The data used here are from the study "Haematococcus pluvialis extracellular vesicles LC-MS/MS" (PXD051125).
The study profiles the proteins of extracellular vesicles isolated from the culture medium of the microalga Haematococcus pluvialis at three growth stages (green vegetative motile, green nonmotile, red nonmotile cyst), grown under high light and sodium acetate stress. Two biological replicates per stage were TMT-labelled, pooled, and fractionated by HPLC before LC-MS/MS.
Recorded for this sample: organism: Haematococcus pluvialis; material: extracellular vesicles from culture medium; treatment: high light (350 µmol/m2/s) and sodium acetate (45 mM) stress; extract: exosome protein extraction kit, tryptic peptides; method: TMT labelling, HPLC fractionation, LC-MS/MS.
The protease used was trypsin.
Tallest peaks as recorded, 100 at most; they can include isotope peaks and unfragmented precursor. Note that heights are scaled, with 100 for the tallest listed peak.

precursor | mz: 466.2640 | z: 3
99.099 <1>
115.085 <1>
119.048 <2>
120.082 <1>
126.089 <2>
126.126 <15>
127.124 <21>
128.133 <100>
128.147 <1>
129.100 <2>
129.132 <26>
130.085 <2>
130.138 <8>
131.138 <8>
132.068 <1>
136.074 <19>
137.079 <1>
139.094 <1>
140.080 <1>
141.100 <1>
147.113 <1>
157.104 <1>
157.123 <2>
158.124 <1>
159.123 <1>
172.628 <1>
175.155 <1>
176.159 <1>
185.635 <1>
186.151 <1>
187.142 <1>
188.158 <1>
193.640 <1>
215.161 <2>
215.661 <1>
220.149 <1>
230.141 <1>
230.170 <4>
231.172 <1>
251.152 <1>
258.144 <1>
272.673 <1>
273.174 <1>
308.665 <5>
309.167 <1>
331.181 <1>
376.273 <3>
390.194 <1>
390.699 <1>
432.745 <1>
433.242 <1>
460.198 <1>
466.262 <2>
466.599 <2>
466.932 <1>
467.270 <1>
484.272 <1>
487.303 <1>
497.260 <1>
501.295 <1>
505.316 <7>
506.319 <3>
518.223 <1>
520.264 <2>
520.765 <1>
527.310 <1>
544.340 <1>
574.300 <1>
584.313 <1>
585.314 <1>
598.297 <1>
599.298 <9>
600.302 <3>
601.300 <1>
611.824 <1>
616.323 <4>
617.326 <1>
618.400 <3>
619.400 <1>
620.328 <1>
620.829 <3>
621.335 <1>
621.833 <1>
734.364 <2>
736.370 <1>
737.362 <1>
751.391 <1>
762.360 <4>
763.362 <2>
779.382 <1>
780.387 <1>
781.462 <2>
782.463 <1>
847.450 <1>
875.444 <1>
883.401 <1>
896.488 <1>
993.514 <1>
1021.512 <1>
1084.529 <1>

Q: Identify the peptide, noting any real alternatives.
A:
1) [TMT6plex]-RDDYIEK[TMT6plex] | almost certain

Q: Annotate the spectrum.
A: reporter (126.126), reporter (127.124), reporter (128.133), reporter (129.132), reporter (130.138), reporter (131.138), imm Y (136.074), imm Y M+1 (137.079), b_1^2+ (193.640), tag ion (230.170), tag ion M+1 (231.172), b_2^2+ (251.152), b_3^2+ (308.665), b_3^2+ M+1 (309.167), y_1 (376.273), b_4^2+ (390.194), b_4^2+ M+1 (390.699), p^3+ (466.262), p^3+ M+1 (466.599), p^3+ M+2 (466.932), b_2-17 (484.272), y_2-18 (487.303), y_6-18^2+ (497.260), b_2 (501.295), y_2 (505.316), y_2 M+1 (506.319), b_3-17 (599.298), b_3-17 M+1 (600.302), b_3-17 M+2 (601.300), b_3 (616.323), b_3 M+1 (617.326), y_3 (618.400), y_3 M+1 (619.400), a_4 (751.391), b_4-17 (762.360), b_4-17 M+1 (763.362), b_4 (779.382), b_4 M+1 (780.387), y_4 (781.462), y_4 M+1 (782.463), b_5-17 (875.444), y_5 (896.488), y_6-18 (993.514), b_6 (1021.512)

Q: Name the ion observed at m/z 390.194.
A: The annotation at m/z 390.194 is b_4^2+, which stands for the first 4 residues (RDDY), charge 2+.